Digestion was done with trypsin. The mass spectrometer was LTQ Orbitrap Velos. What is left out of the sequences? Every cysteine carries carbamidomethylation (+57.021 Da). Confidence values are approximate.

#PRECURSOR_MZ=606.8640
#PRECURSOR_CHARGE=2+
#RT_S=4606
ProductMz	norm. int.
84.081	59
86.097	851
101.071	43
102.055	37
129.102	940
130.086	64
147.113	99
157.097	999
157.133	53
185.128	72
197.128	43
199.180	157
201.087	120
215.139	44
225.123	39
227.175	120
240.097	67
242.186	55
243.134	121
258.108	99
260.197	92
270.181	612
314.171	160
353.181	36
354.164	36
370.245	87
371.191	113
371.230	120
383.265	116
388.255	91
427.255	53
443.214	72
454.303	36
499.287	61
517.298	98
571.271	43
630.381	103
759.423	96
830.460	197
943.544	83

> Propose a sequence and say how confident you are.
{"(carb)-ILLAELEQLK": 0.90}

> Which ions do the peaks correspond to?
[(84.08, "Imm-K-NH3"), (86.10, "Imm-L/I"), (101.07, "Imm-Q"), (102.06, "Imm-E"), (129.10, "a1+"), (130.09, "y1-NH3+"), (147.11, "y1+"), (157.10, "b1+"), (157.13, "LA-CO internal"), (185.13, "LA internal"), (199.18, "LL-CO internal"), (201.09, "AE internal"), (215.14, "EL-CO internal"), (225.12, "EL-H2O internal"), (227.18, "LL internal"), (240.10, "EQ-H2O internal"), (242.19, "a2+"), (243.13, "EL internal"), (258.11, "EQ internal"), (260.20, "y2+"), (270.18, "b2+"), (314.17, "LAE internal"), (353.18, "LEQ-H2O internal"), (370.25, "y3-H2O+"), (371.19, "LEQ internal"), (371.23, "y3-NH3+"), (383.27, "b3+"), (388.26, "y3+"), (427.26, "LLAE internal"), (443.21, "AELE internal"), (454.30, "b4+"), (499.29, "y4-H2O+"), (517.30, "y4+"), (630.38, "y5+"), (759.42, "y6+"), (830.46, "y7+"), (943.54, "y8+")]

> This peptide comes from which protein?
Vimentin (VIM, P08670), residues 130 to 139.